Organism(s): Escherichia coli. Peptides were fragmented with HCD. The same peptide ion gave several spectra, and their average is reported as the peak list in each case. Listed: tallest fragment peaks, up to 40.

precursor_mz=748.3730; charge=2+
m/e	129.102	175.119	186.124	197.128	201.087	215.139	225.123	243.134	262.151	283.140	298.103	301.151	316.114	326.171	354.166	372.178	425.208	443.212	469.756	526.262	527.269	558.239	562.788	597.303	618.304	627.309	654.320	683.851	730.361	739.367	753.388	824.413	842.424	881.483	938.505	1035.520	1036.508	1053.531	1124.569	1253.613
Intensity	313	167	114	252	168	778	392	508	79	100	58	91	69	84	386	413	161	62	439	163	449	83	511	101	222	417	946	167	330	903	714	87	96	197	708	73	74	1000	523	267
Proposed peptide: ELEAN[Deamidated]GKVGATYSR - 0.99
Modified residues: deamidation on N5; Chemical formula: C63H102N18O24; Share of listed intensity explained: 90%; Protein match: DNA-directed RNA polymerase subunit beta' (rpoC, P0A8T7); Organism: Escherichia coli; Order taken from the database: T11-Y12
Annotation: y1 (175.119), y2 (262.151), y4 (526.262), y5 (597.303), y6 (654.320), y7 (753.388), y8 (881.483), y9 (938.505), y9++ (469.756), y10 (1053.531), y10++ (527.269), y11 (1124.569), y11++ (562.788), y12 (1253.613), y12++ (627.309), y13++ (683.851), b2 (243.134), b3 (372.178), b4 (443.212), b5 (558.239), b8 (842.424), y10-H2O (1035.520), y10-NH3 (1036.508), y12-H2O++ (618.304), b2-H2O (225.123), b3-H2O (354.166), b8-H2O (824.413), a2 (215.139), precursor-H2O++ (739.367), int GK (186.124), int EA (201.087), int EAN[Deamidated]-H2O (298.103), int N[Deamidated]GK (301.151), int EAN[Deamidated] (316.114)